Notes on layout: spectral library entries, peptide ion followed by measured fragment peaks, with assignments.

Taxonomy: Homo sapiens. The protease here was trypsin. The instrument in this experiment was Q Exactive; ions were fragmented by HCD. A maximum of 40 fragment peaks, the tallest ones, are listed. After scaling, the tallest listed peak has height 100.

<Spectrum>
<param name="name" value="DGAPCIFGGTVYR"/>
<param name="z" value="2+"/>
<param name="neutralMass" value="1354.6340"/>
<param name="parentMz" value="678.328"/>
<mass>101.07 102.06 110.07 120.08 129.10 130.09 133.04 136.08 143.12 145.06 147.11 171.11 173.06 173.07 175.12 183.15 199.07 201.07 201.12 233.13 240.13 242.15 244.09 258.14 263.14 276.15 286.16 300.11 314.15 321.16 389.69 595.32 652.34 799.41 869.45 909.47 912.50 980.50 1015.50 1112.55</mass>
<relInt>7 13 24 24 28 14 12 38 11 14 20 11 68 36 35 7 7 100 8 7 7 7 10 17 10 7 11 7 31 11 7 12 70 86 9 10 30 15 27 32</relInt>
<label>"" "" "" "Imm-F" "" "" "" "Imm-Y" "" "a2" "" "" "b2" "int(PC-CO)" "y1" "" "" "int(PC)" "int(TV)" "" "int(GTV-H2O)" "" "b3" "int(GTV)" "int(VY)" "" "" "" "int(PCI)" "y2-NH3" "" "y5" "y6" "y7" "" "" "y8" "" "y9" "y10"</label>
</Spectrum>
Match confidence: confident

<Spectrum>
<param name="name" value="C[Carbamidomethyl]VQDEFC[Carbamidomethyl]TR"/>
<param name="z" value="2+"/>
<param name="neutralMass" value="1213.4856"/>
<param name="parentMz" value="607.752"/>
<mass>84.05 86.10 101.07 102.06 110.07 117.10 120.08 129.10 133.04 136.08 143.12 158.09 161.04 169.13 171.11 175.09 175.12 185.16 199.11 228.13 232.11 235.12 244.09 246.13 260.11 272.17 276.17 385.26 419.17 436.20 469.19 583.27 583.36 694.30 712.31 741.34 827.34 938.37 939.45 955.39</mass>
<relInt>27 47 33 16 15 21 29 19 44 23 15 14 26 13 25 16 65 18 17 27 16 16 14 100 21 17 26 13 15 40 21 62 16 14 64 23 80 31 37 33</relInt>
<label>"Imm-E-H2O" "" "Imm-Q" "Imm-E" "" "" "Imm-F" "" "a1" "" "" "y1-NH3" "" "" "" "" "y1" "" "" "int(VQ)" "a2" "" "int(QD)" "" "b2" "" "y2" "" "y3-NH3" "y3" "y7-H2O 2+" "y4" "" "y5-H2O" "y5" "" "y6" "y7-NH3" "" "y7"</label>
</Spectrum>
Match confidence: confident

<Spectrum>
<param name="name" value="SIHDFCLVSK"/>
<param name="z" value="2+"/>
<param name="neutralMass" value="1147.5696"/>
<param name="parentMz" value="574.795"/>
<mass>84.04 84.08 86.10 101.07 102.06 110.07 120.08 126.06 129.10 130.09 133.04 136.08 143.12 147.11 155.08 171.11 173.13 175.12 181.10 201.12 216.13 234.14 235.14 246.13 253.09 263.14 272.17 288.20 320.17 338.18 366.11 474.73 504.28 616.26 617.36 703.28 762.37 811.41 891.41 945.50</mass>
<relInt>12 29 100 9 8 58 19 9 41 16 6 34 11 20 7 10 88 31 6 16 9 29 7 7 19 9 13 8 9 7 9 13 9 10 7 7 7 7 9 10</relInt>
<label>"" "Imm-K-NH3" "Imm-L/I" "" "" "Imm-H" "Imm-F" "" "y1-H2O" "y1-NH3" "" "" "" "y1" "" "" "a2" "" "" "b2" "y2-H2O" "y2" "" "" "int(HD)" "" "" "" "b3-H2O" "b3" "int(DFC)" "y8 2+" "" "" "" "b6" "" "y7" "" ""</label>
</Spectrum>
Match confidence: confident

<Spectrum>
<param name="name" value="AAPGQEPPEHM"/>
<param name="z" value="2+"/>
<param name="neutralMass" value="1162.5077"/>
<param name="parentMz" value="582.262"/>
<mass>84.05 84.08 86.10 101.07 110.07 115.09 116.07 126.06 127.09 129.10 133.04 136.08 143.08 155.08 171.11 172.11 175.12 186.09 199.11 207.11 255.14 267.11 272.17 283.14 287.12 324.15 384.19 412.18 461.21 463.79 482.24 511.22 513.21 597.26 610.27 721.30 728.48 735.33 924.39 926.58</mass>
<relInt>13 23 17 28 83 24 11 8 13 19 13 42 13 29 22 9 21 9 17 33 12 9 16 46 36 12 9 25 9 8 14 10 17 11 100 13 26 11 15 17</relInt>
<label>"Imm-E-H2O" "" "" "Imm-Q" "Imm-H" "a2" "" "" "" "" "" "" "b2" "" "" "" "" "" "" "" "" "" "" "int(PGQ)" "y2" "int(EPP)" "" "int(PGQE)" "int(PPEH)" "" "" "y9 2+" "y4" "" "y5" "y6-H2O" "" "" "y8" ""</label>
</Spectrum>
Match confidence: confident